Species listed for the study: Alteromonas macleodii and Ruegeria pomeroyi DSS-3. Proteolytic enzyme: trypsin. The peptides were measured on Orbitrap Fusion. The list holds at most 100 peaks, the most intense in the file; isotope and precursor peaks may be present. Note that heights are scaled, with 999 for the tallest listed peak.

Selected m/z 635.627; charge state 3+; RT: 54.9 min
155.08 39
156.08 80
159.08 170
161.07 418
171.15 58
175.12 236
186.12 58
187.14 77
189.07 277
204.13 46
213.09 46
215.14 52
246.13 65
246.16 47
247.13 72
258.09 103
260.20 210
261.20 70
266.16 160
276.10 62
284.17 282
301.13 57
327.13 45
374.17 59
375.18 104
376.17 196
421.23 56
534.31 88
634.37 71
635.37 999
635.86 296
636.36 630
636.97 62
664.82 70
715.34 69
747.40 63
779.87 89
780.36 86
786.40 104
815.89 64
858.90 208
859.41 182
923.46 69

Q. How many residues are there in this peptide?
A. 16 residues in total.

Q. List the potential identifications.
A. GMSAETLEYHHDLHHK
P(correct): 99%

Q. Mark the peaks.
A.
m/z 284.17: y2
m/z 421.23: y3
m/z 534.31: y4
m/z 786.40: y6
m/z 923.46: y7
m/z 664.82: y10^2
m/z 715.34: y11^2
m/z 779.87: y12^2
m/z 858.90: y14^2
m/z 189.07: b2
m/z 276.10: b3
m/z 266.16: y2-H2O
m/z 258.09: b3-H2O
m/z 161.07: a2
m/z 159.08: SA internal
m/z 187.14: TL-CO internal
m/z 215.14: TL internal
m/z 301.13: YH internal

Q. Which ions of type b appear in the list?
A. b2 and b3.

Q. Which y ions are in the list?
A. y2, y3, y4, y6, y7, y10, y11, y12 and y14.

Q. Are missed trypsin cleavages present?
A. None present.

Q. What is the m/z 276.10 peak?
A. mz=276.10; ion=b3; description=the first 3 residues (GMS), charge 1+